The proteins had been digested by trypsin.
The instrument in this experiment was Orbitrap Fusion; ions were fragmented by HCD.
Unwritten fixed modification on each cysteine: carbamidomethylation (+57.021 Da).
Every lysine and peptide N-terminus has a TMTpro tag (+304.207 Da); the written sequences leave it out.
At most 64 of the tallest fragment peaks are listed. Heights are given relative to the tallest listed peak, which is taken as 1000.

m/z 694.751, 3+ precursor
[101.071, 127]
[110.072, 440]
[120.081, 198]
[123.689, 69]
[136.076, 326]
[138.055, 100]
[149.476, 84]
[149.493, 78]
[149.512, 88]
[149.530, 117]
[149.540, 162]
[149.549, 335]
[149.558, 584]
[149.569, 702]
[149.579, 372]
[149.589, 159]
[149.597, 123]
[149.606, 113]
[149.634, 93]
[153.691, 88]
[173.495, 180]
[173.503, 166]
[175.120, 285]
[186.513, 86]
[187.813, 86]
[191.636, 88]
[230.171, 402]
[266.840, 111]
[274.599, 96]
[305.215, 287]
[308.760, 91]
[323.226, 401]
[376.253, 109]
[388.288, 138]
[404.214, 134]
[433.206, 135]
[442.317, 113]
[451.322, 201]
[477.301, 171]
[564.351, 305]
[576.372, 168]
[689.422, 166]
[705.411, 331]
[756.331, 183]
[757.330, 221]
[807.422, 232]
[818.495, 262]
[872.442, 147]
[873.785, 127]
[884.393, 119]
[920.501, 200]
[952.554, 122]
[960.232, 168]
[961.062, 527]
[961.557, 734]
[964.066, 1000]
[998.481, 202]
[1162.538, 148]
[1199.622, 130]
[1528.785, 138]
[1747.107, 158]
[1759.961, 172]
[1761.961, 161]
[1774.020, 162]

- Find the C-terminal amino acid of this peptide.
  Lysine (K)

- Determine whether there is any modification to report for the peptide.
  Modifications to report: none.

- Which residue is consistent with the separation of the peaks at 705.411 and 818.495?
  It works out to 113.084, which fits leucine or isoleucine (L/I) (residue mass 113.084).

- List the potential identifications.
  - ATVELHEDKK: almost certain

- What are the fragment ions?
  110.072 = imm. H; 305.215 = tag ion; 376.253 = b1; 442.317 = y2++; 451.322 = y1; 477.301 = b2; 564.351 = y4++; 576.372 = b3; 689.422 = y6++; 705.411 = b4; 818.495 = b5; 1199.622 = b8
Likely interfering peptide: EQSGTIYLQHADEER/3 at m/z 694.01, with 175.120 = y1; 433.206 = y3; 756.331 = y6; 807.422 = b5; 884.393 = y7; 920.501 = b6